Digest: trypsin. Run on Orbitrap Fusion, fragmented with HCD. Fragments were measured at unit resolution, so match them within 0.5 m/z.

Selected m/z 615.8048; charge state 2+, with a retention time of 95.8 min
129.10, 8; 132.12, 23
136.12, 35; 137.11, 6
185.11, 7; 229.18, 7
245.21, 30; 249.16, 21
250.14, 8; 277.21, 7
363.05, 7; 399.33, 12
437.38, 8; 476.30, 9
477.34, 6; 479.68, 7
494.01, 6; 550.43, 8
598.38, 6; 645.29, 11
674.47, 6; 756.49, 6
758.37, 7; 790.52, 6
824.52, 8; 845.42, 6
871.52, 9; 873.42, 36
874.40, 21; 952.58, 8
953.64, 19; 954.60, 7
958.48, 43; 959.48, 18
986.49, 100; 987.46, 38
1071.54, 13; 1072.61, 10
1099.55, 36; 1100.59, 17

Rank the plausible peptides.
DDEERPMILI
Probability correct: 0.98

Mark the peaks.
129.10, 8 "?"; 132.12, 23 "y1"
136.12, 35 "?"; 137.11, 6 "?"
185.11, 7 "?"; 229.18, 7 "?"
245.21, 30 "y2"; 249.16, 21 "?"
250.14, 8 "?"; 277.21, 7 "?"
363.05, 7 "?"; 399.33, 12 "?"
437.38, 8 "b7++"; 476.30, 9 "?"
477.34, 6 "?"; 479.68, 7 "?"
494.01, 6 "?"; 550.43, 8 "b9++"
598.38, 6 "?"; 645.29, 11 "b5"
674.47, 6 "?"; 756.49, 6 "?"
758.37, 7 "?"; 790.52, 6 "?"
824.52, 8 "?"; 845.42, 6 "a7"
871.52, 9 "y7"; 873.42, 36 "b7"
874.40, 21 "b7 iso1"; 952.58, 8 "?"
953.64, 19 "?"; 954.60, 7 "?"
958.48, 43 "a8"; 959.48, 18 "?"
986.49, 100 "b8"; 987.46, 38 "b8 iso1"
1071.54, 13 "a9"; 1072.61, 10 "?"
1099.55, 36 "b9"; 1100.59, 17 "b9 iso1"